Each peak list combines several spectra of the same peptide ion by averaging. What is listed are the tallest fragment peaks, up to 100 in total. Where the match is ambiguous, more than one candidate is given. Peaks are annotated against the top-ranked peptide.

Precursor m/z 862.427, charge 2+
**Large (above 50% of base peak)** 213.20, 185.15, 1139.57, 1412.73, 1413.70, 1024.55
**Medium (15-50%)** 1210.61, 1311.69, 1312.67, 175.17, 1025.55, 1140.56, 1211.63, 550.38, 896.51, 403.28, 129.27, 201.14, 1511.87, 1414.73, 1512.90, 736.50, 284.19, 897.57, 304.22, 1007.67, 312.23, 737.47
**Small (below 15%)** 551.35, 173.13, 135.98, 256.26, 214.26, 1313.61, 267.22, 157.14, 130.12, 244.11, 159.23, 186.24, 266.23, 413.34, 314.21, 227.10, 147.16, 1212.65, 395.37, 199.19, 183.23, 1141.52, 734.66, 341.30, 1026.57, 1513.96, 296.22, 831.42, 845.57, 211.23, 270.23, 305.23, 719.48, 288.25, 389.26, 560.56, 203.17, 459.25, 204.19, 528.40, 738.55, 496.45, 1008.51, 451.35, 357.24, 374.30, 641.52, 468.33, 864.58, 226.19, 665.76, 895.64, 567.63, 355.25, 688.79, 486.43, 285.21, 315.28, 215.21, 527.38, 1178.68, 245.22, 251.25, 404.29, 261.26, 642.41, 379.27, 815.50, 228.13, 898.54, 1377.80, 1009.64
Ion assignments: 175.17 (y1 +R) | 304.22 (y2 +E) | 403.28 (y3 +V) | 550.38 (y4 +F) | 736.50 (y5 +W) | 896.51 (y6 +C(cam)) | 1024.55 (y7 +Q) | 1139.57 (y8 +D) | 1210.61 (y9 +A) | 1311.69 (y10 +T) | 1412.73 (y11 +T) | 1511.87 (y12 +V) | 213.20 (b2 +VL) | 312.23 (b3 +V) | 413.34 (b4 +T) | 157.14 (y1-H2O) | 719.48 (y5-NH3) | 395.37 (b4-H2O) | 496.45 (b5-H2O) | 185.15 (a2) | 284.19 (a3) | 486.43 (a5) | 159.23 (W immonium) | 404.29 (y3 iso1) | 551.35 (y4 iso1) | 897.57 (y6 iso1) | 1025.55 (y7 iso1) | 1140.56 (y8 iso1) | 1211.63 (y9 iso1) | 1312.67 (y10 iso1) | 1413.70 (y11 iso1) | 1512.90 (y12 iso1)
Possible identities:
- VLVTTADQC(cam)WFVER (99%)
Modifications: carbamidomethylation on C9 | Share of listed intensity explained: 62% | Stretches of unproven order: V1-L2

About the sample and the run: The material is from Zea mays. Fragmentation mode: HCD. MS2 resolution: low (0.5 m/z tolerance).